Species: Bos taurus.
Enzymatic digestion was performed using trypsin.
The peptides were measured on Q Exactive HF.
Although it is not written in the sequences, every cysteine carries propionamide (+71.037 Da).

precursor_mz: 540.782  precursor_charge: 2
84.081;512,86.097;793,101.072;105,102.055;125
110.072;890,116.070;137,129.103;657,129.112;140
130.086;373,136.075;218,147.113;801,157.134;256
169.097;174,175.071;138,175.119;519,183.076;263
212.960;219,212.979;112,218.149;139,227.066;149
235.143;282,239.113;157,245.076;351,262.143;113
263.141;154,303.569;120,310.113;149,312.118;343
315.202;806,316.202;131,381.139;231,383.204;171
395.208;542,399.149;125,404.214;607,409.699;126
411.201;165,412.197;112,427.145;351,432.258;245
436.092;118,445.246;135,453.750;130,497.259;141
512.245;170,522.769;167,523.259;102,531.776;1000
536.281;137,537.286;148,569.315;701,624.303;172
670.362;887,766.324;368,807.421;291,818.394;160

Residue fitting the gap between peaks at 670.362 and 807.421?
Gap of 137.059 observed, consistent with residue mass 137.059 for histidine (H).

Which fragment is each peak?
175.119 y1 +R, 432.258 y4 +SAV, 569.315 y5 +H, 670.362 y6 +T, 807.421 y7 +H, 404.214 y7(2+), 453.750 y8(2+) +V, 497.259 y9(2+) +S, 175.071 b2 +SS, 411.201 b4 +VH, 512.245 b5 +T, 395.208 y7-H2O(2+), 383.204 a4, 531.776 prec-H2O(2+), 110.072 H immonium, 129.112 R immonium

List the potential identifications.
SSVHTHSAVR, 0.99